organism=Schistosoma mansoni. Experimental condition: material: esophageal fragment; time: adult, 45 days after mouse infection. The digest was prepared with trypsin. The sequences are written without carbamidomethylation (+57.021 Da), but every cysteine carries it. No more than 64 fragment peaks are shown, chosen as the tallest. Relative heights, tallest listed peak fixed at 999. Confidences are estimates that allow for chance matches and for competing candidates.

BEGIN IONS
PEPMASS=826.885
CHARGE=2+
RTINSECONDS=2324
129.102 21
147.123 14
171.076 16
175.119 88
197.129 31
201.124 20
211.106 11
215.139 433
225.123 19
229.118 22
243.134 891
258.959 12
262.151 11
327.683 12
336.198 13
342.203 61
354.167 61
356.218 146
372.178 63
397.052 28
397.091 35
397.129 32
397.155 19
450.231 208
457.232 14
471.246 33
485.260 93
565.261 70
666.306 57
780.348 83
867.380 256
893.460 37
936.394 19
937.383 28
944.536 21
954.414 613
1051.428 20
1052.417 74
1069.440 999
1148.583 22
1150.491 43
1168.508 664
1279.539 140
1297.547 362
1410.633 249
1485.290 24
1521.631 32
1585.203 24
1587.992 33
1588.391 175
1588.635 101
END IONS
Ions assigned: y1 at 175.119; y2 at 262.151; y4 at 450.231; y5 at 565.261; y6 at 666.306; y7 at 780.348; y8 at 867.380; y9 at 954.414; y10 at 1069.440; y11 at 1168.508; y12 at 1297.547; y13 at 1410.633; b2 at 243.134; b3 at 356.218; b4 at 485.260; y9-H2O at 936.394; y9-NH3 at 937.383; y10-H2O at 1051.428; y10-NH3 at 1052.417; y11-H2O at 1150.491; y12-H2O at 1279.539; b2-H2O at 225.123; a2 at 215.139; internal EV-CO at 201.124; internal EV-H2O at 211.106; internal EV at 229.118; internal LEV at 342.203; internal ELE-H2O at 354.167; internal ELE at 372.178; internal LEVD at 457.232; internal ELEV at 471.246
Assignment: LELEVDSSNTDSTSR
Confidence in the match: firm, 99%
Alternatives: -
PTMs: none | Elemental formula: C65H109N19O31 | Monoisotopic mass: 1651.7537 Da | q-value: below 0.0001 | Order taken from the database: L1-E2, S12-T13